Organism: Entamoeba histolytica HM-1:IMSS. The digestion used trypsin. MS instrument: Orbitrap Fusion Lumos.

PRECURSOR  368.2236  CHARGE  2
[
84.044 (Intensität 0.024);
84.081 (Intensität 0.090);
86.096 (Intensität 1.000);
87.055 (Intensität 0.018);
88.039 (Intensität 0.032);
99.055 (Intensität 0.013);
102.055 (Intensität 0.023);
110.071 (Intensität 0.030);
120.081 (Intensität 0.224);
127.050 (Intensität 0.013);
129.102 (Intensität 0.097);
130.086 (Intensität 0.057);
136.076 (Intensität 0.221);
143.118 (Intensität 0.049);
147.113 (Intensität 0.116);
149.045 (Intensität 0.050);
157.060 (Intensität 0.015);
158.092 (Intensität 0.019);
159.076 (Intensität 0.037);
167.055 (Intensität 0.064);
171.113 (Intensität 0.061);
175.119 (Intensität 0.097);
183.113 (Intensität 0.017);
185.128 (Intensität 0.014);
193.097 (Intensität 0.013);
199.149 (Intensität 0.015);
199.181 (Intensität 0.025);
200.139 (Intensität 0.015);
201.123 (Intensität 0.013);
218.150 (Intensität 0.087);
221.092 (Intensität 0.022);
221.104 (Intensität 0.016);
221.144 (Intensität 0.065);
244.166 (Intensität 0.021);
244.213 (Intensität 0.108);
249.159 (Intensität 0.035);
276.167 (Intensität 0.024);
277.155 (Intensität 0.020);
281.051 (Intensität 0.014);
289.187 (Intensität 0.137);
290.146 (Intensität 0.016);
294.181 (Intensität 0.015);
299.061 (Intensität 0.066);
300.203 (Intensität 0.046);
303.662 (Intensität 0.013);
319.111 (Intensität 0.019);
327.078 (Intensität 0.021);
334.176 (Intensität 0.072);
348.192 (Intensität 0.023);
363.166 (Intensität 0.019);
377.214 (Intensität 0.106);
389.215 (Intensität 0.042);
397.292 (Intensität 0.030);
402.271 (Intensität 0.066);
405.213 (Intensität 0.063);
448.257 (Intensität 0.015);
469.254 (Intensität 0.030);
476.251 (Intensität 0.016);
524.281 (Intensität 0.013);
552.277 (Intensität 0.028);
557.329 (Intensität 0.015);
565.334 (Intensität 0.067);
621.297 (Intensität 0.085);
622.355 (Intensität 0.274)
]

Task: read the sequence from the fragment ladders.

Precursor (2+) at m/z 368.2236: neutral mass 734.433 Da.

The y series goes from the C-terminus, and its starting value is water plus a proton (19.018):
y1 147.113: +128.095 = K
y2 218.150: +71.037 = A
y3 289.187: +71.037 = A
y4 402.271: +113.084 = L/I
y5 565.334: +163.063 = Y
y6 622.355: +57.021 = G
Last y ion to MH+: 113.08 = L/I

b series, read from the N-terminus, starting from a proton (1.007):
b2 171.113: +170.106 = perhaps A + V, or G + L/I (order unknown)
b3 334.176: +163.063 = Y

With a calculated mass of 734.433 Da, LGYIAAK is the matched peptide. Caveat: nothing in these steps tells L from I.

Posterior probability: 0.99
Fragment annotation: y(1) 147.113; y(2) 218.150; y(3) 289.187; y(4) 402.271; y(5) 565.334; y(6) 622.355; b(2) 171.113; b(3) 334.176; y(1)-H2O 129.102; y(1)-NH3 130.086; y(2)-H2O 200.139; y(2)-NH3 201.123; a(2) 143.118; int IA 185.128; int GY-CO 193.097; int GY 221.092; int YI-CO 249.159; int YI 277.155; int YIA 348.192; int GYIA 405.213; imm(K-NH3) 84.081; imm(L/I) 86.096; imm(Y) 136.076